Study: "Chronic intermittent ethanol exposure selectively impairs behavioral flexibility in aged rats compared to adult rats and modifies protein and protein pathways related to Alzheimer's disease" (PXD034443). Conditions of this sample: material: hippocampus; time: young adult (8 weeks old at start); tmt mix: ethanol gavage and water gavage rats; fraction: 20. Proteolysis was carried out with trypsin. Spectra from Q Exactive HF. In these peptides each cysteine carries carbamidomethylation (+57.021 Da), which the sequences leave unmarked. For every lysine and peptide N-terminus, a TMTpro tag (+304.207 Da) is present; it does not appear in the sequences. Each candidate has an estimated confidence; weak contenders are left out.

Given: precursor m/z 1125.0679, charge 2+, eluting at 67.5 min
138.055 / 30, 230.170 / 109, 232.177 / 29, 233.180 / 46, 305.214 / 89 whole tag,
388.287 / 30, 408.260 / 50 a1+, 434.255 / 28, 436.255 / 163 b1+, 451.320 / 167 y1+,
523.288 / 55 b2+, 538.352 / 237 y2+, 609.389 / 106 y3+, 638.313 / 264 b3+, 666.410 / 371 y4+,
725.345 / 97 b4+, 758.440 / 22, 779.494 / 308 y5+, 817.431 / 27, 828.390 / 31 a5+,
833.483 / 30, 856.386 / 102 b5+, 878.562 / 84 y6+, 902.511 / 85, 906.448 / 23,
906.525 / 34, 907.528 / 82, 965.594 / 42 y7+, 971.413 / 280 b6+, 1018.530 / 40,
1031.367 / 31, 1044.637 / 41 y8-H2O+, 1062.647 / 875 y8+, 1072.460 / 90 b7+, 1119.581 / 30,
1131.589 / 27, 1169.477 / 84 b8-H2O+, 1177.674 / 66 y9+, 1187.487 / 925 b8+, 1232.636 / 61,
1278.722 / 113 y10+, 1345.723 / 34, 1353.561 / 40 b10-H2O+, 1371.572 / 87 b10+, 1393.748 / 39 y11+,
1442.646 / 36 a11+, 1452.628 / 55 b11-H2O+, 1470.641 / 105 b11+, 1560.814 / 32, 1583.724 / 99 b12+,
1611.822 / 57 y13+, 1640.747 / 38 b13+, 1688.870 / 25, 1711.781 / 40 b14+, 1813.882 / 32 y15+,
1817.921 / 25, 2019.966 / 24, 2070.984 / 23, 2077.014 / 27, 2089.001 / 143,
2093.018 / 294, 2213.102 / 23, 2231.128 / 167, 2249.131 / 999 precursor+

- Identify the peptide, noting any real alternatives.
  MSDSMDTDPSVLGASK
Confidence: 99%

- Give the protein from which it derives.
  Ras-related protein Rab-3B (Rab3b, Q63941), residues 187 to 202.

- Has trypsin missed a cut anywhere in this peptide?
  Zero missed sites.

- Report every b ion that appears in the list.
  b1, b2, b3, b4, b5, b6, b7, b8, b10, b11, b12, b13 and b14.